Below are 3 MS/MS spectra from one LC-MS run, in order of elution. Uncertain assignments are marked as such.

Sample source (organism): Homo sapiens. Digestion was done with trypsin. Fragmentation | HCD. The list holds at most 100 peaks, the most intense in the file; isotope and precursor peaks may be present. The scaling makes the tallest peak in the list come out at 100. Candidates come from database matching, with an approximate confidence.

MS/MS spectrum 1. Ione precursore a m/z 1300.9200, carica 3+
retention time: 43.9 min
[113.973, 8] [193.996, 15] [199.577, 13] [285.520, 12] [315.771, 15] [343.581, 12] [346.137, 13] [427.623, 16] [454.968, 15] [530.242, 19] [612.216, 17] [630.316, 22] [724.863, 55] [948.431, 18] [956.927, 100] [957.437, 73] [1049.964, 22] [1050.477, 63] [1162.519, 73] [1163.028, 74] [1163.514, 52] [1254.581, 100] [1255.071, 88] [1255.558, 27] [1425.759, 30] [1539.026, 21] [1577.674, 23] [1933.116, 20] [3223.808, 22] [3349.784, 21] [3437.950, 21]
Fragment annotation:
630.316: y6
956.927: y18^2
1049.964: y19^2
1162.519: y22^2
1254.581: y24^2
957.437: y18^2 M+1
1163.028: y22^2 M+1
Assignment: DNTTGSNSSLNTSLPSPGAWPYSASDNSFTNVHSTSAK picked at isotope +1 [20%] or DN[+0.9840]TTGSNSSLNTSLPSPGAWPYSASDNSFTNVHSTSAK [15%] or DNTTGSN[+0.9840]SSLNTSLPSPGAWPYSASDNSFTNVHSTSAK [10%] or DNTTGSNSSLN[+0.9840]TSLPSPGAWPYSASDNSFTNVHSTSAK [10%]

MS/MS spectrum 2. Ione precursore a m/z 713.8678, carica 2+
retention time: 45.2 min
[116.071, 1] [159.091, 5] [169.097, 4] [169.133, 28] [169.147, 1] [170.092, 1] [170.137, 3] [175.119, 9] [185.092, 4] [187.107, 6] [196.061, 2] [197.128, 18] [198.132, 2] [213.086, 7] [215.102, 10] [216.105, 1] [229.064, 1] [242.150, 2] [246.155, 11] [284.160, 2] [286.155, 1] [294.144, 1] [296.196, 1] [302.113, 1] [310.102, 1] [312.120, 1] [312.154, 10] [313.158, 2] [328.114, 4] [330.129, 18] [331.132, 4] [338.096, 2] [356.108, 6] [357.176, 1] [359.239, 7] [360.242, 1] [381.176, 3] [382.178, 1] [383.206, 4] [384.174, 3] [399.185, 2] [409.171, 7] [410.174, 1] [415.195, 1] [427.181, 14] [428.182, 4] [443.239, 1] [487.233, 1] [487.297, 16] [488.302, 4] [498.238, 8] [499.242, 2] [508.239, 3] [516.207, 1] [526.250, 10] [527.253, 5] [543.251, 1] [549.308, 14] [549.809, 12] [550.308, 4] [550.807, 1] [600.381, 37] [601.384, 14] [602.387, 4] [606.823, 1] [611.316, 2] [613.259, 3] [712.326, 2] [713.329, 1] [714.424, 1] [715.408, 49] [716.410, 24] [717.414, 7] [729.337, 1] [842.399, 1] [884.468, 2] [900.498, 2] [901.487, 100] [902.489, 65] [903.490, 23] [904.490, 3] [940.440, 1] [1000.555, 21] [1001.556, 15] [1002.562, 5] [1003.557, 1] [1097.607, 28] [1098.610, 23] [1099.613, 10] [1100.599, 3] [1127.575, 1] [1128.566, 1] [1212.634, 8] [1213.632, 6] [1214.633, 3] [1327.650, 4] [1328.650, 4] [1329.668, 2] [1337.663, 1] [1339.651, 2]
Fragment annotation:
175.119: y1
246.155: y2
359.239: y3
487.297: y4
600.381: y5
901.487: y7
1000.555: y8
1097.607: y9
549.308: y9^2
1212.634: y10
606.823: y10^2
1327.650: y11
215.102: b2
330.129: b3
427.181: b4
526.250: b5
940.440: b8
884.468: y7-NH3
312.120: b3-H2O
409.171: b4-H2O
508.239: b5-H2O
187.107: a2
399.185: a4
169.133: internal PV-CO
185.092: internal DP-CO
197.128: internal PV
213.086: internal DP
242.150: internal IQ
286.155: internal VW
302.113: internal WN[+0.9840]
312.154: internal DPV
328.114: internal DDP
357.176: internal N[+0.9840]IQ
383.206: internal PVW
415.195: internal WN[+0.9840]I
543.251: internal WN[+0.9840]IQ
611.316: internal PVWN[+0.9840]I
159.091: imm. W
170.137: internal PV-CO M+1
198.132: internal PV M+1
216.105: b2 M+1
313.158: internal DPV M+1
331.132: b3 M+1
360.242: y3 M+1
410.174: b4-H2O M+1
428.182: b4 M+1
488.302: y4 M+1
527.253: b5 M+1
549.809: y9^2 M+1
550.308: y9^2 M+2
550.807: y9^2 M+3
601.384: y5 M+1
602.387: y5 M+2
902.489: y7 M+1
903.490: y7 M+2
904.490: y7 M+3
1001.556: y8 M+1
1002.562: y8 M+2
1098.610: y9 M+1
1099.613: y9 M+2
1213.632: y10 M+1
1214.633: y10 M+2
1328.650: y11 M+1
Assignment: VDDPVWN[+0.9840]IQIAR [99%]
Precursor mass error: -2.9 ppm
Species: Homo sapiens

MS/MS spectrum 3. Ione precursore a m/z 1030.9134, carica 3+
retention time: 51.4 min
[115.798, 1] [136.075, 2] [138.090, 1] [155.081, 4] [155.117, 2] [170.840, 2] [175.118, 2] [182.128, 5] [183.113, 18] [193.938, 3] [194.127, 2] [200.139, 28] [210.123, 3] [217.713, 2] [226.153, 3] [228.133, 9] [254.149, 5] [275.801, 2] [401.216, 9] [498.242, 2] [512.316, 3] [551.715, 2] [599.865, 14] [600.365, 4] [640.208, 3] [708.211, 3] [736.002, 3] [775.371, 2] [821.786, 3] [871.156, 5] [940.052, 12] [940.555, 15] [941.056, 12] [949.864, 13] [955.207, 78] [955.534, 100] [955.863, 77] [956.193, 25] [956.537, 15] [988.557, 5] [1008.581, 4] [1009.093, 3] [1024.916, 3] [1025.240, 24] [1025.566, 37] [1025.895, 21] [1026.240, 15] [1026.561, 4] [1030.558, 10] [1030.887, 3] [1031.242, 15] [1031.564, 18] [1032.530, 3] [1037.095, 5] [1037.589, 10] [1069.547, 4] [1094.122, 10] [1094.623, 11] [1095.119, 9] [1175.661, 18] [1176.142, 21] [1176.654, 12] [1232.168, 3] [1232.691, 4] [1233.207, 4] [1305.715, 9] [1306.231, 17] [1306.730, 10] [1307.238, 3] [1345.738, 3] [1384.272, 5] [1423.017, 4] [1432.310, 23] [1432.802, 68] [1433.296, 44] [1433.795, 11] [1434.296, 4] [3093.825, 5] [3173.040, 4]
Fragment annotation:
175.118: y1
599.865: y11^2
940.052: y17^2
1008.581: y18^2
1037.095: y19^2
1094.122: y20^2
1175.661: y21^2
1232.168: y22^2
1305.715: y23^2
1432.310: y26^2
228.133: b2
210.123: b2-H2O
200.139: a2
1024.916: parent-H2O^3
1025.240: parent-NH3^3
254.149: internal VPG
401.216: internal PGVF
136.075: imm. Y
600.365: y11^2 M+1
940.555: y17^2 M+1
941.056: y17^2 M+2
1025.566: parent-NH3^3 M+1
1025.895: parent-NH3^3 M+2
1037.589: y19^2 M+1
1094.623: y20^2 M+1
1095.119: y20^2 M+2
1432.802: y26^2 M+1
1433.296: y26^2 M+2
1433.795: y26^2 M+3
Assignment: QVPGVFLYNGHPIKQVDVLGTVIGVRER [90%]
Precursor mass error: +1.5 ppm
Species: Homo sapiens